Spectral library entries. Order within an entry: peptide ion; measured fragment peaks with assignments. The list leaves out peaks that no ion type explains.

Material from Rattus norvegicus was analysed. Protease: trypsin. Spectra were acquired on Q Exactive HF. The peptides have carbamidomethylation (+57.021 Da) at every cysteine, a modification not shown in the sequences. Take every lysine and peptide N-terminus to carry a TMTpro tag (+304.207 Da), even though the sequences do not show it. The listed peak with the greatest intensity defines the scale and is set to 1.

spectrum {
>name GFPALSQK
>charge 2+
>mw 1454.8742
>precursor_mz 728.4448
120.081: 0.061 imm F
282.181: 0.046 int. PAL
305.214: 0.269 intact tag
362.236: 0.561 b1
451.320: 0.519 y1
481.309: 0.517 a2
497.272: 0.037 int. PALSQ
509.305: 1.000 b2
562.350: 0.068 y2-NH3
579.379: 0.247 y2
606.359: 0.068 b3
649.400: 0.142 a4
666.411: 0.750 y3
677.394: 0.565 b4
762.484: 0.140 a5
779.495: 0.353 y4
790.478: 0.581 b5
850.530: 0.142 y5
877.510: 0.120 b6
947.585: 0.547 y6
977.578: 0.046 a7
1005.569: 0.190 b7
1094.654: 0.195 y7
}
Confidence: near certain

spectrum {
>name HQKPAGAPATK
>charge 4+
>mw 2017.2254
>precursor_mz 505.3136
110.071: 0.230 imm H
141.102: 0.164 int. PA-CO
169.097: 0.136 int. PA
226.119: 0.132 int. PAG
297.156: 0.055 int. PAGA
305.215: 0.194 intact tag
414.279: 0.040 a1
442.273: 0.169 b1
451.320: 0.240 y1
542.337: 0.036 a2
552.368: 0.413 y2
570.332: 0.118 b2
605.395: 0.074 y3-H2O
623.405: 0.277 y3
702.447: 0.116 y4-H2O
720.458: 0.378 y4
974.640: 0.139 a3
1002.635: 1.000 b3
1170.724: 0.117 b5
1227.746: 0.473 b6
1270.788: 0.279 a7
1298.783: 0.378 b7
}
Confidence: near certain